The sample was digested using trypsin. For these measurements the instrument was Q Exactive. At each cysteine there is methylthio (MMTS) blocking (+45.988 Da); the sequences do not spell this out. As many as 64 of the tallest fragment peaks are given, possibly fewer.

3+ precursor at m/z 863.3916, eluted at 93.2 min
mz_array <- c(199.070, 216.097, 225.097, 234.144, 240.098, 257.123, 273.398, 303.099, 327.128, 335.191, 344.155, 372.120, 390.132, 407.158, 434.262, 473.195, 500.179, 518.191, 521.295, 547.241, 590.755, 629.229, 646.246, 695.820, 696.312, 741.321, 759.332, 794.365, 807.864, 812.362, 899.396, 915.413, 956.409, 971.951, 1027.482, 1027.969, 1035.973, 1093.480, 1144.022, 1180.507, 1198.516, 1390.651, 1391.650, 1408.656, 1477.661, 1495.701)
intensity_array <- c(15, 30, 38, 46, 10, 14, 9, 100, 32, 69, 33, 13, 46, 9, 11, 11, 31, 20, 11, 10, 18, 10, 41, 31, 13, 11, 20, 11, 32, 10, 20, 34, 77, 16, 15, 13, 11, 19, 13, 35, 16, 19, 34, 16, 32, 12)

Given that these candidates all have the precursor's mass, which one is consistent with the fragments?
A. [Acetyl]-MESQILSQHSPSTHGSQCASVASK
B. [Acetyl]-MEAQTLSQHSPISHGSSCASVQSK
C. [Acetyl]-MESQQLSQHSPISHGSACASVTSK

Which one? C, [Acetyl]-MESQQLSQHSPISHGSACASVTSK.

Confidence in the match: very strong
Fragment matches:
- 303.099: b2
- 956.409: y10
- 335.191: y3
- 390.132: b3
- 234.144: y2
- 646.246: b5
- 225.097: internal HS
- 1180.507: y12
- 915.413: y18(2+)
- 1391.650: b12-NH3
- 344.155: internal SQQ
- 807.864: y16(2+)
- 1477.661: y15
- 695.820: y14(2+)
- 500.179: b4-H2O
- 216.097: internal SQ
- 518.191: b4
- 759.332: b6
- 899.396: y9
- 1390.651: y14
- 1093.480: y11
- 590.755: y12(2+)
- 1198.516: b10
- 1408.656: b12
- 971.951: y19(2+)
- 1027.482: y20-NH3(2+)
- 257.123: internal QQ
- 696.312: b12-NH3(2+)
- 372.120: b3-H2O
- 1495.701: b13
- 741.321: y7
- 434.262: y4
- 794.365: y8-H2O
- 1035.973: y20(2+)
- 473.195: internal ESQQ
- 521.295: y5
- 812.362: y8
- 629.229: b5-NH3
- 547.241: y11(2+)